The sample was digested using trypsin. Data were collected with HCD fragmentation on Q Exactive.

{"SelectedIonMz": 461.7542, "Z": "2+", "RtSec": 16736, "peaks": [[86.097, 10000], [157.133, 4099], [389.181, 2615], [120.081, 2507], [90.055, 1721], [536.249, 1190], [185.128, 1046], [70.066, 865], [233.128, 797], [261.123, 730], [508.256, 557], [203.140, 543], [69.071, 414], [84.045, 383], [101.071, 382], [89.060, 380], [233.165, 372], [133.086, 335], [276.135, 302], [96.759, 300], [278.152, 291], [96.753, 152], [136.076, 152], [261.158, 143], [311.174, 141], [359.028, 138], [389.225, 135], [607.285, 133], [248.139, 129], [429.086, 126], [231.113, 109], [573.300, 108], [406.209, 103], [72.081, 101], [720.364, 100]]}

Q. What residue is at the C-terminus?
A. Alanine (A)

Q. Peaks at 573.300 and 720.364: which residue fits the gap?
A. The distance between the peaks is 147.064, which fits the residue mass of phenylalanine (F), 147.068.

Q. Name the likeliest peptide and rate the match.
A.
1. ALPYQFIA (prob. 0.95)

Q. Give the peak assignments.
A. [(86.097, "L/I immonium"), (157.133, "a2"), (389.181, "PYQ internal"), (120.081, "F immonium"), (90.055, "y1"), (536.249, "PYQF internal"), (185.128, "b2"), (70.066, "P immonium"), (233.128, "PY-CO internal"), (261.123, "PY internal"), (203.140, "y2"), (84.045, "Q-NH3 immonium"), (101.071, "Q immonium"), (233.165, "FI-CO internal"), (276.135, "QF internal"), (136.076, "Y immonium"), (261.158, "FI internal"), (248.139, "QF-CO internal"), (573.300, "b5"), (720.364, "b6")]

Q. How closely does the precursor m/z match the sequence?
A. We calculate m/z 461.7553, so the error is -2.3 ppm.